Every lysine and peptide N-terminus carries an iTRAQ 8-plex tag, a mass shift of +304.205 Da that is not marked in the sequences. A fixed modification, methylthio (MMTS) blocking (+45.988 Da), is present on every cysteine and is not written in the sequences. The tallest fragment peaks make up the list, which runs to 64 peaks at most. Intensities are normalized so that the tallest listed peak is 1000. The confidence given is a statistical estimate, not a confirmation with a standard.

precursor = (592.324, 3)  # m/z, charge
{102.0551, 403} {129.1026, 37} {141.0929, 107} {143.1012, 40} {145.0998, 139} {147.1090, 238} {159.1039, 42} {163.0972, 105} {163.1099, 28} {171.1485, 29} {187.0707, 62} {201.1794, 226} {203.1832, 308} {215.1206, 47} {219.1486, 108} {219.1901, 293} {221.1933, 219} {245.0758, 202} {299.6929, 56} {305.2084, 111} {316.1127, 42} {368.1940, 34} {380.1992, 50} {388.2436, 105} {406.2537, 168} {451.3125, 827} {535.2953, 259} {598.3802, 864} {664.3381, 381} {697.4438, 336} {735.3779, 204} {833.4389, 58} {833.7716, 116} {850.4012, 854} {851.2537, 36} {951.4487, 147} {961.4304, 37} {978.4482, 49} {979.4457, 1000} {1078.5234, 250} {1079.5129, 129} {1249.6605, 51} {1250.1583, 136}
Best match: TEEADEVVFK (confident, 99%)
Modifications: only the fixed ones
Formula: C65[13C]14H127N17[15N]2O26
Matched intensity: 69%
Backbone bonds with an ion: 9 of 9
Neutral mass: 1773.950 Da
Order taken from the database: none
Explained peaks: 451.3125 y1, 598.3802 y2, 299.6929 y2²⁺, 697.4438 y3, 406.2537 b1, 535.2953 b2, 664.3381 b3, 735.3779 b4, 850.4012 b5, 979.4457 b6, 1078.5234 b7, 961.4304 b6-H2O, 951.4487 a6, 187.0707 int(AD), 245.0758 int(DE), 316.1127 int(EAD), 102.0551 imm. E, 305.2084 intact tag

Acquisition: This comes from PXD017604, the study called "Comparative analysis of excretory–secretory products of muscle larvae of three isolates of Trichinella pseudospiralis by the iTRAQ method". Sample organism: Trichinella pseudospiralis. Experimental condition: material: excretory-secretory products of muscle larvae; time: muscle larva stage; isolates mixed: USA, Australia, Russia (2 channels each). The digesting enzyme was trypsin. Run on Q Exactive.